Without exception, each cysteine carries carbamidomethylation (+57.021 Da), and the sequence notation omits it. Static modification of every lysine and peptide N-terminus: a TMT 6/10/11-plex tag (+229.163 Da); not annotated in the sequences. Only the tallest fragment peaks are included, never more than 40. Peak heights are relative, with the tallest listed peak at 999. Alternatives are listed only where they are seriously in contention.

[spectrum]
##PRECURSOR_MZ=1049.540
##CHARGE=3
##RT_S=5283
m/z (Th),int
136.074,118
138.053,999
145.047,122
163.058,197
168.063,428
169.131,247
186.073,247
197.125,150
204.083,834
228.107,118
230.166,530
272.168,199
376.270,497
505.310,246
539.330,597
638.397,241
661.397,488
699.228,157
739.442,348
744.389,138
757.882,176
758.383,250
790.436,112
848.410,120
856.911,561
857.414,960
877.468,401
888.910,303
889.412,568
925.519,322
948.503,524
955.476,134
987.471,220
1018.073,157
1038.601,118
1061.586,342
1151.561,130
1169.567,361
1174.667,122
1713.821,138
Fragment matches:
imm(Y) 136.07
whole tag 230.17
y(1)+ 376.27
y(2)+ 505.31
y(4)+ 661.40
b(11)++ 757.88
b(11)++ M+1 758.38
y(5)+ 790.44
y(6)+ 877.47
b(13)++ 888.91
b(13)++ M+1 889.41
y(7)+ 948.50
y(8)+ 1061.59
y(9)+ 1174.67
Putative peptide: ARIPFYGSYTEM[Oxidation]DPVIIASEGVEK, probability 90%
Modifications: oxidation on M12
Theoretical neutral mass: 3145.6411 Da
Share of listed intensity explained: 36%
Precursor neutral mass: 3145.598 Da

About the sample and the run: Organism: Mus musculus. Experimental condition: run type: fraction series; material: striatum; mixed conditions: vehicle + L-dopa and sitagliptin + L-dopa; fraction: fraction 03. The sample was digested using trypsin. The mass spectrometer used was Orbitrap Exploris 240, with HCD as the fragmentation method.